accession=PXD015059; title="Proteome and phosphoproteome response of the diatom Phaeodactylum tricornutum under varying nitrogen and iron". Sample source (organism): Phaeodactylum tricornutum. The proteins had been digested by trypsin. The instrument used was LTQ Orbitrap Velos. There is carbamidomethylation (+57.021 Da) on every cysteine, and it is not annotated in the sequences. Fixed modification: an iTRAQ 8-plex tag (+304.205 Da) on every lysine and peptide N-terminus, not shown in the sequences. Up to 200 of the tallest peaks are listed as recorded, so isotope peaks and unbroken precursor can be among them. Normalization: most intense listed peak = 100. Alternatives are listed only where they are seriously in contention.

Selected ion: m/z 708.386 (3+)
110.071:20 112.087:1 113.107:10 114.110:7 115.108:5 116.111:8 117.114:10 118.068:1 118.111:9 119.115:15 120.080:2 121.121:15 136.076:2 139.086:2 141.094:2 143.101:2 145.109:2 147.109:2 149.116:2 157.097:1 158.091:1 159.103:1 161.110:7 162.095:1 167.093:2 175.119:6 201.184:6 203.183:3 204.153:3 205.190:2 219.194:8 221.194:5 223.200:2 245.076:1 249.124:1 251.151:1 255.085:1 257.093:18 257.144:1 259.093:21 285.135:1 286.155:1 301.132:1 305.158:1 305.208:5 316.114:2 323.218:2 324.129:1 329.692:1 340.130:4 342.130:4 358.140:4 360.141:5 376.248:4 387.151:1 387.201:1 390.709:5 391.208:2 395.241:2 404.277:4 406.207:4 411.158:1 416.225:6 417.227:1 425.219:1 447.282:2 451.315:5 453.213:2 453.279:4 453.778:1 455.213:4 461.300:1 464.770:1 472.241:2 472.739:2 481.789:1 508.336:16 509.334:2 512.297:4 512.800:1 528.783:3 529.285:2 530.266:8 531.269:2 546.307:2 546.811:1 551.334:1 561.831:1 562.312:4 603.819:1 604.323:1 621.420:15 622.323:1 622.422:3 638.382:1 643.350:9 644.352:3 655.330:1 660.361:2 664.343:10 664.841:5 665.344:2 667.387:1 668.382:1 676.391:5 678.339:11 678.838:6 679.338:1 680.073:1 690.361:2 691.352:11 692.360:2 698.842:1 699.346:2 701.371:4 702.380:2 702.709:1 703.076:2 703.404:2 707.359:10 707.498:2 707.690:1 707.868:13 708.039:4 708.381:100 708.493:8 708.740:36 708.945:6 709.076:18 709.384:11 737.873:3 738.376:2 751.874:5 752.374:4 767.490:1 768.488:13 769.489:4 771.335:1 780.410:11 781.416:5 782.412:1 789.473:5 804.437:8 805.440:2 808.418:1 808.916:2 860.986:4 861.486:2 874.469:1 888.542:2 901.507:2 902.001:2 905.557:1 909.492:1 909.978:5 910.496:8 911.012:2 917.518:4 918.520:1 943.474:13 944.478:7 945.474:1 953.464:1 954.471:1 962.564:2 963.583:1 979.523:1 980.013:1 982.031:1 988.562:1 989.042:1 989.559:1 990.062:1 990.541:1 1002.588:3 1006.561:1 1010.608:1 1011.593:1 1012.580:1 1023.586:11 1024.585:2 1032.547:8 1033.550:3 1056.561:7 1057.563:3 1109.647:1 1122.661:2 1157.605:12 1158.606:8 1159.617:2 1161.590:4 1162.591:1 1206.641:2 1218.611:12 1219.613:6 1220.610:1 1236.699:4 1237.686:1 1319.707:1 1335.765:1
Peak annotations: 451.315 -> y1, 508.336 -> y2, 621.420 -> y3, 768.488 -> y4, 905.557 -> y5, 453.279 -> y5^2, 962.564 -> y6, 481.789 -> y6^2, 546.307 -> y7^2, 1206.641 -> y8, 603.819 -> y8^2, 1319.707 -> y9, 660.361 -> y9^2, 874.469 -> y13^2, 376.248 -> b1, 447.282 -> b2, 562.312 -> b3, 691.352 -> b4, 804.437 -> b5, 917.518 -> b6, 1032.547 -> b7, 1161.590 -> b8, 1218.611 -> b9, 678.339 -> b10^2, 751.874 -> b11^2, 808.418 -> b12^2, 316.114 -> int(ADE), 324.129 -> int(EGH), 110.071 -> immonium H, 113.107 -> tag reporter, 114.110 -> tag reporter, 115.108 -> tag reporter, 116.111 -> tag reporter, 117.114 -> tag reporter, 118.111 -> tag reporter, 119.115 -> tag reporter, 121.121 -> tag reporter, 453.778 -> y5^2+i, 546.811 -> y7^2+i, 604.323 -> y8^2+i, 622.422 -> y3+i, 678.838 -> b10^2+i, 679.338 -> b10^2+2i, 692.360 -> b4+i, 752.374 -> b11^2+i, 769.489 -> y4+i, 805.440 -> b5+i, 808.916 -> b12^2+i, 918.520 -> b6+i, 1033.550 -> b7+i, 1162.591 -> b8+i, 1219.613 -> b9+i, 1220.610 -> b9+2i
Possible peptides:
  AADEIIDEGHFIGK: very high
Modifications: only the fixed ones
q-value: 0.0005
From protein: Transketolase-like pyrimidine-binding domain-containing protein (PTTT1_LOCUS10508, A0A8J9SH34)
Protein positions: 470-483
Species: Phaeodactylum tricornutum
Neutral mass: 2122.136 Da